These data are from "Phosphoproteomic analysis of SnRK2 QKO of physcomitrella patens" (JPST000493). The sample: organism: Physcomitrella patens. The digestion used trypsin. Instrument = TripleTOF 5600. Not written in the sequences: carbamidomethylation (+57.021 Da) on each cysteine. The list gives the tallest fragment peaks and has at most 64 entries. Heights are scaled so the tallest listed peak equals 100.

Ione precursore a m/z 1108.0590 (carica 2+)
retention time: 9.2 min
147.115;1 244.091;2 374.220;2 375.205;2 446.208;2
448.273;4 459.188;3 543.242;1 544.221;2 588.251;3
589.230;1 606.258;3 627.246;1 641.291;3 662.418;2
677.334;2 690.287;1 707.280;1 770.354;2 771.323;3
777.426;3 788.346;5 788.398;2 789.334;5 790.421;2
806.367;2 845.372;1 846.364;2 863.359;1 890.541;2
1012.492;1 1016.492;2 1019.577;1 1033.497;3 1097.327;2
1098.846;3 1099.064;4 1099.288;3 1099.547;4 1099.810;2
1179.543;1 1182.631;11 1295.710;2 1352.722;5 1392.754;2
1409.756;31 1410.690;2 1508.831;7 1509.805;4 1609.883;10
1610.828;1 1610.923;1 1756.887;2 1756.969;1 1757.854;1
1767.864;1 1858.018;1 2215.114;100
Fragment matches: 147.12 [y1 +K] | 448.27 [y4 +TTV] | 662.42 [y6 +TL] | 777.43 [y7 +D] | 890.54 [y8 +L] | 1019.58 [y9 +E] | 1182.63 [y10 +Y] | 1295.71 [y11 +L] | 1352.72 [y12 +G] | 1409.76 [y13 +G] | 1508.83 [y14 +V] | 1609.88 [y15 +T] | 1756.97 [y16 +F] | 1858.02 [y17 +T] | 244.09 [b2 +NE] | 459.19 [b4 +NT] | 606.26 [b5 +F] | 806.37 [b7 +TV] | 1033.50 [b10 +GGL] | 1767.86 [b16] | 1392.75 [y13-17] | 588.25 [b5-18] | 589.23 [b5-17] | 690.29 [b6-17] | 788.35 [b7-18] | 789.33 [b7-17] | 845.37 [b8-18] | 846.36 [b8-17] | 1016.49 [b10-17] | 1179.54 [b11-17] | 1099.06 [parent-18^2+] | 1099.55 [parent-17^2+]
Matches:
1. NENTFTVGGLYELDTLTTVK [99%]
Elemental formula: C98H155N23O35 | Calculated mass: 2214.1056 Da | Intensity explained: 46% | Bond coverage: 15 of 19 | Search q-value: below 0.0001 | Stretches of unproven order: N1-E2, T15-L16, T17-V19